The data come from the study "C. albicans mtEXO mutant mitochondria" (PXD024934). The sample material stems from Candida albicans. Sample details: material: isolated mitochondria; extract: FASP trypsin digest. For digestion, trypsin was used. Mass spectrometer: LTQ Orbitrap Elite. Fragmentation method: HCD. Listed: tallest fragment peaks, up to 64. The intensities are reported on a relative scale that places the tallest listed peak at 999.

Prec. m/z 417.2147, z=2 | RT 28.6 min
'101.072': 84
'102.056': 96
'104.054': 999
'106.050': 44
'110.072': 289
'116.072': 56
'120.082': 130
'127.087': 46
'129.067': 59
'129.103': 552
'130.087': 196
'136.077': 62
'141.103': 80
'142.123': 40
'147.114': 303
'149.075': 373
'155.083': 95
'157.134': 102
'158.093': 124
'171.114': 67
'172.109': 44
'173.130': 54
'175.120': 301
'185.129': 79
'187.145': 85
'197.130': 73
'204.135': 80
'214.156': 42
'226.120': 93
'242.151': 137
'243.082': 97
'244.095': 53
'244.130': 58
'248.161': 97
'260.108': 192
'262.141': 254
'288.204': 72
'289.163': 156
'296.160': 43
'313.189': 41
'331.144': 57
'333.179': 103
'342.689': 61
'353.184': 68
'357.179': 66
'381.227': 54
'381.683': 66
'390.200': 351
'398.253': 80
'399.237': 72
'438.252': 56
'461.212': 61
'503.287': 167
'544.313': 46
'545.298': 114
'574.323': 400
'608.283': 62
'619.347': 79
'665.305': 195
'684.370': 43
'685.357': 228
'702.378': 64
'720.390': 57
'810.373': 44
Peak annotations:
147.114,y1
262.141,y2
333.179,y3
390.200,y4
503.287,y5
574.323,y6
702.378,y7
260.108,b2
331.144,b3
129.103,y1-H2O
130.087,y1-NH3
244.130,y2-H2O
684.370,y7-H2O
685.357,y7-NH3
342.689,y7-H2O²⁺
243.082,b2-NH3
129.067,GA internal
157.134,AL-CO internal
171.114,LG internal
185.129,AL internal
242.151,ALG internal
244.095,GAD internal
313.189,QAL internal
357.179,LGAD internal
101.072,imm. Q
104.054,imm. M
Plausible peptides:
* MQALGADK, probability 99%
Formula: C34H60N10O12S; Calculated mass: 832.4113 Da; Error: +4.3 ppm; Bonds covered: 7 of 7; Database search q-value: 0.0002; Protein match: Mitochondrial thiamine pyrophosphate carrier 1 (CTP1, A0A1D8PJV4); Location: 236-243; Protein's organism: Candida albicans
Likely co-fragmented peptide: APGFGDNR (2+), giving y1 175.120, b3 226.120, y2 289.163, y4 461.212, y5 608.283, y6 665.305